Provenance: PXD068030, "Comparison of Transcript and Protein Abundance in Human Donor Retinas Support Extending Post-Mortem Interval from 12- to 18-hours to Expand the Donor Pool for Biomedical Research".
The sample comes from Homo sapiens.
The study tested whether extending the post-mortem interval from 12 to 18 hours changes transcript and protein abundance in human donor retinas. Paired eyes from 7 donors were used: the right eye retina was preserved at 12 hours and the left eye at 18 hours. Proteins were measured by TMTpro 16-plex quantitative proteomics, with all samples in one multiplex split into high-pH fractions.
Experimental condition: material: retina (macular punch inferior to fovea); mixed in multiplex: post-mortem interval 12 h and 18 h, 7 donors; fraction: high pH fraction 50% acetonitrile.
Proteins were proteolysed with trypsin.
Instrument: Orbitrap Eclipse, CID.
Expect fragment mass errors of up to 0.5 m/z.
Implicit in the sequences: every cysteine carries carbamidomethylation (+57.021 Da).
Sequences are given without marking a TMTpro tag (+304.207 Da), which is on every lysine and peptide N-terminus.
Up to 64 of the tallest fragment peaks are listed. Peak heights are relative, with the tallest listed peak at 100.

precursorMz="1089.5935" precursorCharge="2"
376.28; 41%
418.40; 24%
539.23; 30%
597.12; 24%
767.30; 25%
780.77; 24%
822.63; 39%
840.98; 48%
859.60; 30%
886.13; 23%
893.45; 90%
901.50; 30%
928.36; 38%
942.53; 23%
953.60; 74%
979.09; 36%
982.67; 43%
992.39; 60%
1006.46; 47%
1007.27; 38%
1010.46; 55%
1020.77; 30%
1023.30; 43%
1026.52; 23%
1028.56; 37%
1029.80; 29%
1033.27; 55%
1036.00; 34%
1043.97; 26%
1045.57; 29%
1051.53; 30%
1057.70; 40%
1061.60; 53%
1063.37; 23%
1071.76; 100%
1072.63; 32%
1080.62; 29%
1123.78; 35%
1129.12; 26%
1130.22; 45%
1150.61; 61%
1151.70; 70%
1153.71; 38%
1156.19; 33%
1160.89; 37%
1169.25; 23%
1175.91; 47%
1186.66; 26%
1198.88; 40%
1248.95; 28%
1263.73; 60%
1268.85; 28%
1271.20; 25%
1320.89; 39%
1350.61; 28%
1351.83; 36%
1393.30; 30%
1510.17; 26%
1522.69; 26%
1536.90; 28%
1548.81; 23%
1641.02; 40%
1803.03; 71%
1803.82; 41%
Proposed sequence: AYSTTSIASVAGLTAAAYR - 90%
Mods: only the fixed ones | Chemical formula: C90[13C]7H157N23[15N]2O31 | Monoisotopic mass: 2177.1653 Da | Precursor error: +3.3 ppm | Explained intensity: 23% | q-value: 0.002 | Taxon: Homo sapiens | Precursor neutral mass: 2177.172 Da | Order not shown by the fragments: S3-T5, A8-S9, G12-R19
Labelled peaks: y9 (893.45), y18 (1803.03), y12 (1150.61), y10 (992.39), y13 (1263.73), b1 (376.28), y8 (822.63), b7 (1028.56), b2 (539.23), prec-H2O++ (1080.62), y14 (1350.61), b9 (1186.66)